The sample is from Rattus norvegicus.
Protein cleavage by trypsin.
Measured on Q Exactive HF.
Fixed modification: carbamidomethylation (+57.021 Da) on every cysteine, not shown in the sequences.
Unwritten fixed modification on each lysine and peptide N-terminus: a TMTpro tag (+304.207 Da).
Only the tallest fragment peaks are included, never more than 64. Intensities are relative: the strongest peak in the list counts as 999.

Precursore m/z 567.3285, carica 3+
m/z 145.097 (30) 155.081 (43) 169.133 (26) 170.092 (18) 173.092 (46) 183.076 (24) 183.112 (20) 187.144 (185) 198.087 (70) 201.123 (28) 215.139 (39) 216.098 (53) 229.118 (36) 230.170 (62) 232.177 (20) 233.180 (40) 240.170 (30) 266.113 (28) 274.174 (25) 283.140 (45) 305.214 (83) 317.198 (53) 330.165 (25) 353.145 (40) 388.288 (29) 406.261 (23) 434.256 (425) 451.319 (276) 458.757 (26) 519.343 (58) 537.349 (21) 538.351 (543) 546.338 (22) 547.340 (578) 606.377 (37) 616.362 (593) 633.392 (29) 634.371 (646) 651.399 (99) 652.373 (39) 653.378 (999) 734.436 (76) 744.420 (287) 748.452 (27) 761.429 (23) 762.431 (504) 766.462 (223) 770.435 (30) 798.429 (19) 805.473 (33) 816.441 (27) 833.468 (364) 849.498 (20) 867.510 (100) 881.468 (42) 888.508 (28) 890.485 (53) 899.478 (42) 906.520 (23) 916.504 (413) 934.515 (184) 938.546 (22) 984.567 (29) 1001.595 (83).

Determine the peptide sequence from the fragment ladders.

Converting the precursor at m/z 567.3285 (3+) to neutral mass gives 1698.964 Da.

y series, C-terminal end first, starting from the mass of water plus a proton (19.018):
y1 451.319: +432.301 = K(+304.21)
y2 538.351: +87.032 = S
y3 653.378: +115.027 = D
y4 766.462: +113.084 = L/I
y5 867.510: +101.048 = T
y6 938.546: +71.036 = A
From the last y ion to the whole peptide (MH+): 761.42 = a gap of unknown composition

b ions in order from the N-terminus, measured from a proton (1.007):
b1 434.256: +433.249 = E with the terminal +304.21
b2 547.340: +113.084 = L/I
b3 634.371: +87.031 = S
b4 762.431: +128.060 = Q
b5 833.468: +71.037 = A
b6 934.515: +101.047 = T

Match = ELSQATIDSK, mass (calc.) = 1698.965 Da. Telling L from I takes more than these masses.

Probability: 99%
Peak annotations: 451.319 -> y1; 538.351 -> y2; 653.378 -> y3; 766.462 -> y4; 867.510 -> y5; 938.546 -> y6; 434.256 -> b1; 547.340 -> b2; 634.371 -> b3; 762.431 -> b4; 833.468 -> b5; 934.515 -> b6; 748.452 -> y4-H2O; 849.498 -> y5-H2O; 616.362 -> b3-H2O; 744.420 -> b4-H2O; 816.441 -> b5-NH3; 916.504 -> b6-H2O; 406.261 -> a1; 519.343 -> a2; 606.377 -> a3; 734.436 -> a4; 805.473 -> a5; 906.520 -> a6; 145.097 -> internal AT-CO; 155.081 -> internal AT-H2O; 173.092 -> internal AT; 183.112 -> internal LS-H2O; 187.144 -> internal TI-CO; 198.087 -> internal SQ-H2O; 201.123 -> internal LS; 215.139 -> internal TI; 216.098 -> internal SQ; 229.118 -> internal ID; 330.165 -> internal TID; 305.214 -> cleaved tag